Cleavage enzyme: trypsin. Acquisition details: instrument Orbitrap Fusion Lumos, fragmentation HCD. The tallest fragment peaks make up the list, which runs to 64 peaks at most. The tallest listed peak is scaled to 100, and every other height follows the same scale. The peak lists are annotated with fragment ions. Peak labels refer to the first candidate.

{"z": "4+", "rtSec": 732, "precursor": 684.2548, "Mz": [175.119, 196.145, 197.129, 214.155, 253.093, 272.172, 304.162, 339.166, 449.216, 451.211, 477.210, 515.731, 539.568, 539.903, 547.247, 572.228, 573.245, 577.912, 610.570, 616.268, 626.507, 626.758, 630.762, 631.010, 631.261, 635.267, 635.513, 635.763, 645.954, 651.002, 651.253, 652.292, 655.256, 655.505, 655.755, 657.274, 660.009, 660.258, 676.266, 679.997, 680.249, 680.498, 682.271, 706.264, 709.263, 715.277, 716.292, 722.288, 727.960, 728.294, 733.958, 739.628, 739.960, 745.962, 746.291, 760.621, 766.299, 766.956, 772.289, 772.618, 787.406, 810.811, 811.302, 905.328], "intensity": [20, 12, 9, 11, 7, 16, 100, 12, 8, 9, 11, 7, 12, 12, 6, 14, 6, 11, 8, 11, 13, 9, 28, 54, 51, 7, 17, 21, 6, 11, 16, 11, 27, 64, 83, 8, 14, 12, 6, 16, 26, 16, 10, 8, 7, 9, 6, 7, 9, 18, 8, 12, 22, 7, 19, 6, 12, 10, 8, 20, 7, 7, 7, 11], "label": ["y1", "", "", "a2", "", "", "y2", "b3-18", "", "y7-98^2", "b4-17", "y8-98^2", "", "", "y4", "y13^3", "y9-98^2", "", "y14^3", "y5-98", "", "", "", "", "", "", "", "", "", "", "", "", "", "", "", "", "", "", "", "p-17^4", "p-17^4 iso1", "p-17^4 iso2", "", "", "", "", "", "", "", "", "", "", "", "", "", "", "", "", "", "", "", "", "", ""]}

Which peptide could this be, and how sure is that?
QLDHES[Phospho]DDADREDEERS[Phospho]QDER
Confidence: very high
Other contenders: none in contention

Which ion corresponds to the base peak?
That's y2 at m/z 304.162, in other words the last 2 residues (ER), charge 1+.

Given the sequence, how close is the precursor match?
The mass error is +2.8 ppm, as the calculated m/z is 684.2529.

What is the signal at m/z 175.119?
mz=175.119; ion=y1; description=the last residue (R), charge 1+

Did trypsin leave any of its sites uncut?
Count: 2. Location: after R11 and R16.